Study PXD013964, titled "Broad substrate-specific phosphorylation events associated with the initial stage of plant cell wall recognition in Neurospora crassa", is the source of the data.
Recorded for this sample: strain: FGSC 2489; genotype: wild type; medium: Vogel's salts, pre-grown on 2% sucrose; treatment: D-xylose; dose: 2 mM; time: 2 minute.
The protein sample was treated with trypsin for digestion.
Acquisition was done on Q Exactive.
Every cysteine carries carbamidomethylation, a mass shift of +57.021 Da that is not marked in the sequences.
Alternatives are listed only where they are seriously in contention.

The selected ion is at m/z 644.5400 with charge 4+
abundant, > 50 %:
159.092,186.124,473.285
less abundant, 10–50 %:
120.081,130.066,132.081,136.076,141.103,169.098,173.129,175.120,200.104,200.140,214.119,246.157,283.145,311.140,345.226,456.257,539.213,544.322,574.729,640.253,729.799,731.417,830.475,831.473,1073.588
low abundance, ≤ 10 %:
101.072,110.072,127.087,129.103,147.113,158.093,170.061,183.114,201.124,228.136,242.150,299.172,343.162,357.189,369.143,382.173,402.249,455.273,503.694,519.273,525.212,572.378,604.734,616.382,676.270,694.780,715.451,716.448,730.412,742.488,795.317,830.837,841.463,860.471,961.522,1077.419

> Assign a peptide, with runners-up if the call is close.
{"FYAPWCHHCQAMAANWAQVAR": "99%"}

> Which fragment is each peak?
175.120: y1; 246.157: y2; 345.226: y3; 473.285: y4; 544.322: y5; 311.140: b2; 729.799: b11^2; 795.317: b12^2; 830.837: b13^2; 158.093: y1-NH3; 455.273: y4-H2O; 456.257: y4-NH3; 357.189: y6-NH3^2; 283.145: a2; 141.103: int. AP-CO; 169.098: int. AP; 200.104: int. QA; 200.140: int. QV-CO; 228.136: int. QV; 299.172: int. AQV; 101.072: imm Q; 110.072: imm H; 120.081: imm F; 136.076: imm Y; 159.092: imm W